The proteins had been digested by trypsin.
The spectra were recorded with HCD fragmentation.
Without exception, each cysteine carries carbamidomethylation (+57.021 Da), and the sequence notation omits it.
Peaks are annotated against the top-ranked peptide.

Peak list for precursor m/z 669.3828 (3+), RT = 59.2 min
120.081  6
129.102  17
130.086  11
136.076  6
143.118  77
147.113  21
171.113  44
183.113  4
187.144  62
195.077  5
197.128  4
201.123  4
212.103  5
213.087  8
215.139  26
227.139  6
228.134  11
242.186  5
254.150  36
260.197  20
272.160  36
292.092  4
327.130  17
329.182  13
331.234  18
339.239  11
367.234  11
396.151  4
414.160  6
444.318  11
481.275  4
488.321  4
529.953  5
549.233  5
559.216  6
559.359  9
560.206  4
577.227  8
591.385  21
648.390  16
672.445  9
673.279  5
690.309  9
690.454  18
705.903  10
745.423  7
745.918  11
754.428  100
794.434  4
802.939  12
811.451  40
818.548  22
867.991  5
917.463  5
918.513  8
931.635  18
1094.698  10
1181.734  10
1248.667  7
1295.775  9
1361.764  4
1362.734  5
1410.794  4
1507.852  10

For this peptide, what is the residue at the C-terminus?
Lysine [K].

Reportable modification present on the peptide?
No modifications to list.

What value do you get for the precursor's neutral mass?
From (m/z − 1.00728) × 3 we get 2005.127 Da.

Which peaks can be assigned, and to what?
y1 147.11, y2 260.20, y3 331.23, y4 444.32, y5 591.39, y6 690.45, y7 818.55, y8 931.64, y9 1094.70, y10 1181.73, y11 1295.78, y11²⁺ 648.39, y12 1410.79, y12²⁺ 705.90, y13 1507.85, y13²⁺ 754.43, y14²⁺ 811.45, y15²⁺ 867.99, y16²⁺ 918.51, b2 171.11, b3 272.16, y1-H2O 129.10, y1-NH3 130.09, y2-H2O 242.19, y13-H2O²⁺ 745.42, y13-NH3²⁺ 745.92, y14-NH3²⁺ 802.94, b3-H2O 254.15, b4-H2O 367.23, b5-H2O 481.28, a2 143.12, int VT-H2O 183.11, int TL-CO 187.14, int TL-H2O 197.13, int VT 201.12, int NP 212.10, int PD 213.09, int TL 215.14, int LN 228.13, int NPD 327.13, int TLN 329.18, int PDNS 414.16, int IKVF 488.32, int PDNSY 577.23, int PDNSYI 690.31, imm(F) 120.08, imm(Y) 136.08

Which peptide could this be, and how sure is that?
AVTLNPDNSYIKVFLALK - near certain